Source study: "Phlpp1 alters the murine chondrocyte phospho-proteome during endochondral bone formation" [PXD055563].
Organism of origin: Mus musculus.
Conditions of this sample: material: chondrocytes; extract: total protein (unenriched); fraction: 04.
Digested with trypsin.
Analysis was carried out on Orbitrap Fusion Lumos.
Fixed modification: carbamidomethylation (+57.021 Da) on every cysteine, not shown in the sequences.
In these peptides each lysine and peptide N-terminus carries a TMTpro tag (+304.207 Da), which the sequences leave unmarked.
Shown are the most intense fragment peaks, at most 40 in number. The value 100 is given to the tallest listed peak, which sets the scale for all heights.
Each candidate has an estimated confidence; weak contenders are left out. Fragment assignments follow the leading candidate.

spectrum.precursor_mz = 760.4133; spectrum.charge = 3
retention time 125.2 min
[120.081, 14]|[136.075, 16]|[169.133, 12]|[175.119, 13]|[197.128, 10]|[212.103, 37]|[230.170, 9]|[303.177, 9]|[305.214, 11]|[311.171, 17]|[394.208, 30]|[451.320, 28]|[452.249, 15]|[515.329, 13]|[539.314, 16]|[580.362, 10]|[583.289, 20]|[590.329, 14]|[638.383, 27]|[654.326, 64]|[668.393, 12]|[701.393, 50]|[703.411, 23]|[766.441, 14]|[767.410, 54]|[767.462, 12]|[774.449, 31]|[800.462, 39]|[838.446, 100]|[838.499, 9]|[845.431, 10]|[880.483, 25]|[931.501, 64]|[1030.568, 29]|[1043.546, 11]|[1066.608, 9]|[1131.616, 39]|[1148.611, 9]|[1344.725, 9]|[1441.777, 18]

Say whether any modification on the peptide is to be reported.
Yes. Modification(s): oxidation on M1.

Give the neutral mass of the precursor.
Result 2278.218 Da; calc: (m/z − 1.00728) × 3.

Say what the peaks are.
175.119 y1, 303.177 y3, 515.329 y5, 701.393 y7, 800.462 y8, 931.501 y9, 1030.568 y10, 1131.616 y11, 1344.725 y13, 1441.777 y14, 452.249 b1, 583.289 b2, 654.326 b3, 767.410 b4, 838.446 b5, 1148.611 b8, 590.329 b3-CH4SO, 703.411 b4-CH4SO, 774.449 b5-CH4SO, 212.103 int PN, 311.171 int PNV, 305.214 intact tag

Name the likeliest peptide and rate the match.
M(+15.99)MAIAPNVTVMVGELVGAR - 95%

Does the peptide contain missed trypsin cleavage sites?
There are none.

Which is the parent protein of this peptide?
Nucleolar protein 58 (Nop58, Q6DFW4), residues 279 to 297.

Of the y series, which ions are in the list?
y1, y3, y5, y7, y8, y9, y10, y11, y13 and y14.